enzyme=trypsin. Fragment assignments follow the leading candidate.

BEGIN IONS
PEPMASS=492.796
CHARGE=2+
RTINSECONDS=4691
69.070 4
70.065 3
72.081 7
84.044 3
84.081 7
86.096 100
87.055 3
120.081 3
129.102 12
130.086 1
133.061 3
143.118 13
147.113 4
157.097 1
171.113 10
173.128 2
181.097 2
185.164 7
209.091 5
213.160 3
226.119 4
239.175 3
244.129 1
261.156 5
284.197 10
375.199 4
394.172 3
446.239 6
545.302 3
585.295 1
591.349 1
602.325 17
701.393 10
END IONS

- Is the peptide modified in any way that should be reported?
  No modifications to list.

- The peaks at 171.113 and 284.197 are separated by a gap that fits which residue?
  The spacing comes out at 113.084. That corresponds to leucine or isoleucine (L/I), residue mass 113.084.

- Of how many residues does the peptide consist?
  It has 10 residues.

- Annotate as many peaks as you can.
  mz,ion
147.11,y1 +K
261.16,y2 +N
375.20,y3 +N
446.24,y4 +A
545.30,y5 +V
602.33,y6 +G
701.39,y7 +V
171.11,b2 +GL
284.20,b3 +I
129.10,y1-H2O
130.09,y1-NH3
244.13,y2-NH3
585.30,y6-NH3
143.12,a2
157.10,int. VG
185.16,int. IV-CO
213.16,int. IV
72.08,Imm-V
84.08,Imm-K-NH3
86.10,Imm-L/I
87.06,Imm-N

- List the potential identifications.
  GLIVGVANNK
Reliability: high, 99%
Also possible: nothing close

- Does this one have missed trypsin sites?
  Zero missed sites.

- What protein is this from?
  Enoyl-[acyl-carrier-protein] reductase [NADH] FabI (fabI, O24990, Helicobacter pylori), residues 9 to 18.

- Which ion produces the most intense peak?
  The peak at m/z 86.096 belongs to Imm-L/I, i.e. the immonium ion of leucine or isoleucine.